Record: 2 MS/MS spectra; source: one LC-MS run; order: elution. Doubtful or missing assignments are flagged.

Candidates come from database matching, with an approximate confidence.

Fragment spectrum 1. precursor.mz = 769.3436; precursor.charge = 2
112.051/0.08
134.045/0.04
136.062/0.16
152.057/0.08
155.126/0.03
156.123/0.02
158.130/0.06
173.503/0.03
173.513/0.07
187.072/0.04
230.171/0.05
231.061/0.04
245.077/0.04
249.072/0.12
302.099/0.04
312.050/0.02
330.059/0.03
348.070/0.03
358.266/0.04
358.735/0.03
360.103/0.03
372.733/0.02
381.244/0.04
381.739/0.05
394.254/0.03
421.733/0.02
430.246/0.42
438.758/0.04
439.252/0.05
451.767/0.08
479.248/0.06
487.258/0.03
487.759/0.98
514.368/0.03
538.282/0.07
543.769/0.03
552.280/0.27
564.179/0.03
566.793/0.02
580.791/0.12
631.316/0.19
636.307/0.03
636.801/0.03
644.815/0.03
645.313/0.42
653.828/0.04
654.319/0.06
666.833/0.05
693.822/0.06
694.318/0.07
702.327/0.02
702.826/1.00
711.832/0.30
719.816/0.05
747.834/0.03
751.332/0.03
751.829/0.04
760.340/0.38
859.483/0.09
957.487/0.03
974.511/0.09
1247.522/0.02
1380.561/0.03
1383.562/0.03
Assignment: (tmt)-KRETDDEGEDD, probability 90%
Molecular formula: C57[13C]4H97N16[15N]O29
Theoretical neutral mass: 1536.6743 Da
Matched intensity: 70%
From protein: Acidic leucine-rich nuclear phosphoprotein 32 family member B (ANP32B, Q92688)
Neutral mass: 1536.673 Da
Order not shown by the fragments: E3-D5
Peak assignments: b10++ at 702.826, b6++ at 487.759, b5++ at 430.246, b9++ at 645.313, precursor-H2O++ at 760.340, b7++ at 552.280, y2 at 249.072, b8++ at 580.791, b5 at 859.483, b6 at 974.511, b10-NH3++ at 694.318, b6-NH3++ at 479.248, b10-H2O++ at 693.822, whole tag at 230.171, int. EG at 187.072, y1 at 134.045, int. DEG at 302.099, b1 at 358.266, y2-H2O at 231.061, int. DE at 245.077, b9-NH3++ at 636.801, y5 at 564.179, y3-H2O at 360.103, b6-NH3 at 957.487, b2 at 514.368, b7-NH3++ at 543.769, b9-H2O++ at 636.307, b5-NH3++ at 421.733

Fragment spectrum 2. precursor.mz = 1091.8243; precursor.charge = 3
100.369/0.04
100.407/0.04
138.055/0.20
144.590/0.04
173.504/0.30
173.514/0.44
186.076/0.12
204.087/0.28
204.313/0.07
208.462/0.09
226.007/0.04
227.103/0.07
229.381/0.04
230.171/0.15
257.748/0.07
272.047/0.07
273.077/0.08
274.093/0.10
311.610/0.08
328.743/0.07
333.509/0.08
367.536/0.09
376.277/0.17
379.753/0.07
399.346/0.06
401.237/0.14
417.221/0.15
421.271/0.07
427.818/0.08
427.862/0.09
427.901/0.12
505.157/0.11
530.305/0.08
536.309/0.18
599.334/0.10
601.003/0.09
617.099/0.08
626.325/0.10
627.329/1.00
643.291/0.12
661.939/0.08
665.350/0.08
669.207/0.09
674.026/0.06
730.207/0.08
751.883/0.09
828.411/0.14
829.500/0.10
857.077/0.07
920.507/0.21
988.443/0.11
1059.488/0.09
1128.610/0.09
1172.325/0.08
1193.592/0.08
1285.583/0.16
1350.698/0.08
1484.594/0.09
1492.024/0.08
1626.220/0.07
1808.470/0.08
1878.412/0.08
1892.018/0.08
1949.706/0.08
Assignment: (tmt)-YLSLDTEVDEENALS(ph)PEAC(cam)YEC(cam)K(tmt), probability 35%; else (tmt)-YLSLDT(ph)EVDEENALSPEAC(cam)YEC(cam)K(tmt), probability 25%; else (tmt)-YLS(ph)LDTEVDEENALSPEAC(cam)YEC(cam)K(tmt), probability 25%
Localization is not certain.
From protein: Fibrillin-2 (FBN2, P35556)
Neutral mass: 3272.451 Da
Peak assignments, assuming the first: y2 at 536.309, y1 at 376.277, y8 at 1285.583, whole tag at 230.171, y4 at 828.411, y8++ at 643.291, y5 at 988.443, y6 at 1059.488, y3 at 665.350

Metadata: The sample was prepared from Homo sapiens. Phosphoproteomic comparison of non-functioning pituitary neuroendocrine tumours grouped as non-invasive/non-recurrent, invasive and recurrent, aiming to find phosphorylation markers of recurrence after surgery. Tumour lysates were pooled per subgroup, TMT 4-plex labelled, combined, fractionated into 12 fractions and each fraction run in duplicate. Experimental condition: material: pituitary tumour tissue; clinical group: non-functioning pituitary tumour; extract: TiO2 phosphopeptide enrichment; tmt channels: non-invasive/non-recurrent (126), invasive (127, 129), recurrent (130); fraction: bRPLC fraction 6. Cleaved with trypsin. MS instrument: LTQ Orbitrap | fragmentation: HCD.